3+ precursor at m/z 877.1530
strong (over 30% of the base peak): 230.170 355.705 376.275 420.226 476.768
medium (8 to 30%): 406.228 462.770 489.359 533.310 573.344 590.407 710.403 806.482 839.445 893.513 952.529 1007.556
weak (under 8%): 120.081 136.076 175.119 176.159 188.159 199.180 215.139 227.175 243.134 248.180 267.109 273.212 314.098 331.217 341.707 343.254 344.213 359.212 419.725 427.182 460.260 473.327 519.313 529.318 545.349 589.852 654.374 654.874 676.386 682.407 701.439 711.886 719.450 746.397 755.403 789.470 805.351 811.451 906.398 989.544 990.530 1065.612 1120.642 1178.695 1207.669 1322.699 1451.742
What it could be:
1. (tmt)-ETLHEILIEDSINSSETLK(tmt)	almost certain, 99%
Modifications: a TMT 6/10/11-plex tag on the N-terminus and a TMT 6/10/11-plex tag on K19; Chemical formula: C109[13C]8H195N25[15N]2O40; Precursor error: +4.1 ppm; Intensity explained: 84%; Bonds covered: 18 of 18; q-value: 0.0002; Order taken from the database: none
Annotated peaks: 199.180 (int IL-CO); 215.139 (int TL); 227.175 (int IL); 230.170 (whole tag); 243.134 (int EI); 267.109 (int HE); 331.217 (a1); 355.705 (b4++); 359.212 (b1); 376.275 (y1); 420.226 (b5++); 460.260 (b2); 476.768 (b6++); 489.359 (y2); 533.310 (b7++); 545.349 (a3); 573.344 (b3); 589.852 (b8++); 590.407 (y3); 654.374 (b9++); 654.874 (b9++ 13C); 682.407 (a4); 701.439 (y4-H2O); 710.403 (b4); 711.886 (b10++); 719.450 (y4); 746.397 (b11-H2O++); 755.403 (b11++); 806.482 (y5); 811.451 (a5); 839.445 (b5); 893.513 (y6); 952.529 (b6); 989.544 (y7-H2O); 990.530 (y7-NH3); 1007.556 (y7); 1065.612 (b7); 1120.642 (y8); 1178.695 (b8); 1207.669 (y9); 1322.699 (y10); 1451.742 (y11)

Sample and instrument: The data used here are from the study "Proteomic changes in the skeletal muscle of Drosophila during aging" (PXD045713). Sample from Drosophila melanogaster. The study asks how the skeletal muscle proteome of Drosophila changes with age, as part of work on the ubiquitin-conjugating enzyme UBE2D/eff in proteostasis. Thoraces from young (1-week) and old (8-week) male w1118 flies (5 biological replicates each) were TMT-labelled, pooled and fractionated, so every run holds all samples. Recorded for this sample: run type: fraction series; strain: w1118; material: thorax (skeletal muscle), male; mixed conditions: age 1 week and 8 weeks; fraction: 9. Enzyme: trypsin. Setup: Orbitrap Fusion, HCD.